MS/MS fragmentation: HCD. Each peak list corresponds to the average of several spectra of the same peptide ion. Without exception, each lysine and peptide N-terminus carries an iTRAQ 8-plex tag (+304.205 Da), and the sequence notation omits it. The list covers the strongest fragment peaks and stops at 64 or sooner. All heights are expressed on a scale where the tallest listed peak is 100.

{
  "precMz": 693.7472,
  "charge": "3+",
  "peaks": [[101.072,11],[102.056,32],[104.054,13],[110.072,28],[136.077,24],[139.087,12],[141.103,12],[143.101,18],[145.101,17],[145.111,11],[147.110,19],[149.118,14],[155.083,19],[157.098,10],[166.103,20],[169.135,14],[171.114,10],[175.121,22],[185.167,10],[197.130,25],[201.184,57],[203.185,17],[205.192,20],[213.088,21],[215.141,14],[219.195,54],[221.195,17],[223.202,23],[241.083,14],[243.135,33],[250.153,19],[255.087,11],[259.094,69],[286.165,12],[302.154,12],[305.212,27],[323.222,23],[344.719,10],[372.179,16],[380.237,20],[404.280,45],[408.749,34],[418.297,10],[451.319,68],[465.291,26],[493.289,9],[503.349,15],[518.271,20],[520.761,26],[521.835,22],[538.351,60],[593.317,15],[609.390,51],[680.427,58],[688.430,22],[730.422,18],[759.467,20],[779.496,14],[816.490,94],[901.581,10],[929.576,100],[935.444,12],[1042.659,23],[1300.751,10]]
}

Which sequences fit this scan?
1. VVGGAAGLIEEVAASK (very high)

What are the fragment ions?
929.58 [b(8)], 816.49 [b(7)], 451.32 [y(1)], 538.35 [y(2)], 680.43 [y(4)], 609.39 [y(3)], 404.28 [b(1)], 102.06 [imm(E)], 305.21 [whole tag], 1042.66 [b(9)], 688.43 [b(5)], 759.47 [b(6)], 372.18 [internal-IEE], 503.35 [b(2)], 779.50 [y(5)], 1300.75 [b(11)], 901.58 [a(8)]